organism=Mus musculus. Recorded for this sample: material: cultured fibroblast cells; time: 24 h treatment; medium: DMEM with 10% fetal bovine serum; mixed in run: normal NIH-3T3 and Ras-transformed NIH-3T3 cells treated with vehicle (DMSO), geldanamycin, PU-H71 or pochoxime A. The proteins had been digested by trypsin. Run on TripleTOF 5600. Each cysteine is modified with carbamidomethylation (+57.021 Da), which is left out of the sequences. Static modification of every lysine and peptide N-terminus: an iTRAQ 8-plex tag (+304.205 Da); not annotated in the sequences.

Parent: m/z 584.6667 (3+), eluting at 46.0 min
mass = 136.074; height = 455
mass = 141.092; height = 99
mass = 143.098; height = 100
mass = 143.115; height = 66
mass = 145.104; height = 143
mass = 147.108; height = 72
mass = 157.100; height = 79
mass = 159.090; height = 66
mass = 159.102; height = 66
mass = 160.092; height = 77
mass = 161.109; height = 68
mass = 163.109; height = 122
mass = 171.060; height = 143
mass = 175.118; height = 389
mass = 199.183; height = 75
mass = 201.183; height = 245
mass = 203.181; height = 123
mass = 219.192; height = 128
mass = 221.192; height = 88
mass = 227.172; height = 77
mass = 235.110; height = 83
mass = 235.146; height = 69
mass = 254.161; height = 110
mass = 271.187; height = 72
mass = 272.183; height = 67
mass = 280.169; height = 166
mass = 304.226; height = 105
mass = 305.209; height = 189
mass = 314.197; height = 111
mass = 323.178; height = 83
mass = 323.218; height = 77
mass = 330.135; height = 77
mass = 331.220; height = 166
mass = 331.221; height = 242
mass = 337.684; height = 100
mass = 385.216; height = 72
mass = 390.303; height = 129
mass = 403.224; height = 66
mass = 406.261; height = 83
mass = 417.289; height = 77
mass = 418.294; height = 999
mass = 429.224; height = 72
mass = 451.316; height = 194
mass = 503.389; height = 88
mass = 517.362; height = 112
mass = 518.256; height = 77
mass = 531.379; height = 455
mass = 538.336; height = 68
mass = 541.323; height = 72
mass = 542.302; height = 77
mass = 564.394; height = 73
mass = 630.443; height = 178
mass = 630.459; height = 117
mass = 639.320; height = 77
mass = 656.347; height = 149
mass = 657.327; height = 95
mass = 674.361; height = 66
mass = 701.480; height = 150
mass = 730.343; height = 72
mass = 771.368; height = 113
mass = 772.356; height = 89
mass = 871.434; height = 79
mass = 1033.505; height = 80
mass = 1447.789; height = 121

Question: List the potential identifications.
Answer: LIVAYVDDLDRR, high, 99%

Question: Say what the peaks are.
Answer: 175.118 = y1+, 331.220 = y2+, 280.169 = y4++, 674.361 = y5+, 337.684 = y5++, 418.294 = b1+, 531.379 = b2+, 630.443 = b3+, 701.480 = b4+, 314.197 = y2-NH3+, 429.224 = y3-NH3+, 541.323 = y4-H2O+, 542.302 = y4-NH3+, 656.347 = y5-H2O+, 657.327 = y5-NH3+, 771.368 = y6-H2O+, 772.356 = y6-NH3+, 871.434 = y7-NH3+, 1033.505 = y8-H2O+, 390.303 = a1+, 503.389 = a2+, 385.216 = LDR internal, 136.074 = Imm-Y

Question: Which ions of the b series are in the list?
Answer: b1, b2, b3 and b4.

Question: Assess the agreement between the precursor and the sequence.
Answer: Against the calculated m/z of 584.6701, the error is -5.8 ppm.

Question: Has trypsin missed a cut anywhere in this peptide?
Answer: 1 missed: after R11.